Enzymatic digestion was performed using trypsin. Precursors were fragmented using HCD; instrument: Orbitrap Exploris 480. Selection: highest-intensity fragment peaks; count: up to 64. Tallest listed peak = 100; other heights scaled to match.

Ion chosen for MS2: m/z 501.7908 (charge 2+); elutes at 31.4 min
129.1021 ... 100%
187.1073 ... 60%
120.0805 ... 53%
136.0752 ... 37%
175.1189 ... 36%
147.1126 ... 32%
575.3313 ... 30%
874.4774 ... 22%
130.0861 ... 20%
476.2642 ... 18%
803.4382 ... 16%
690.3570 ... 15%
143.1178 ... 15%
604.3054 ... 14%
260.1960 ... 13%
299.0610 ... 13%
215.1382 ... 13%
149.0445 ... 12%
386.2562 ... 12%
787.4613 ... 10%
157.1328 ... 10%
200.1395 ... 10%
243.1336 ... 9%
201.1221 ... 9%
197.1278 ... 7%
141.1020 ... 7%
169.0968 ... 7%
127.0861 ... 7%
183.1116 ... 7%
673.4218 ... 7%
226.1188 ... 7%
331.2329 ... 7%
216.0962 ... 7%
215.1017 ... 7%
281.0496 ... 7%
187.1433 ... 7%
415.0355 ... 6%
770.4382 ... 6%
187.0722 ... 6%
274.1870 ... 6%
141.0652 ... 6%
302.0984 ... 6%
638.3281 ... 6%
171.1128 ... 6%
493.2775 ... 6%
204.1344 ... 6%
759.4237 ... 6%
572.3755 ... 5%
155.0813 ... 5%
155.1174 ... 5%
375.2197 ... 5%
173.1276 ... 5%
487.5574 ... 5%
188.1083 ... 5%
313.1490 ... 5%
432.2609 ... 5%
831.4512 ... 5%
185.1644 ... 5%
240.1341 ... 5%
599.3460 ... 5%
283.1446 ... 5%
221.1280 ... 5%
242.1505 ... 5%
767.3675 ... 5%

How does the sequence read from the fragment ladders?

Precursor at m/z 501.7908 and 2+, hence neutral mass 1001.567 Da.

The y series is read from the C-terminus and starts from water plus a proton (19.018):
y1 175.1189: +156.1011 = R
y(n) 476.2642: +301.1453 = residues left unassigned
y(n) 575.3313: +99.0671 = V
y(n) 690.3570: +115.0257 = D
y(n) 803.4382: +113.0812 = L/I
y(n) 874.4774: +71.0392 = A
Subtract the last y ion from the whole peptide (MH+): 128.10 = K

So far the sequence reads KALDV[301.1453 Da]R, with masses in place of the unread parts. Any L could be I.

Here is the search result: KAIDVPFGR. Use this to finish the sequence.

PFG accounts for the 301.1453 gap (calc. 301.143).
Calculated mass 1001.566 Da; observed 1001.567 Da.

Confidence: confident, 99%
Identified fragments: imm(F) at 120.08, y_1 at 175.12, b_2-NH3 at 183.11, b_2 at 200.14, y_4 at 476.26, parent-NH3++ at 493.28, y_5 at 575.33, y_6 at 690.36, y_7 at 803.44, y_8 at 874.48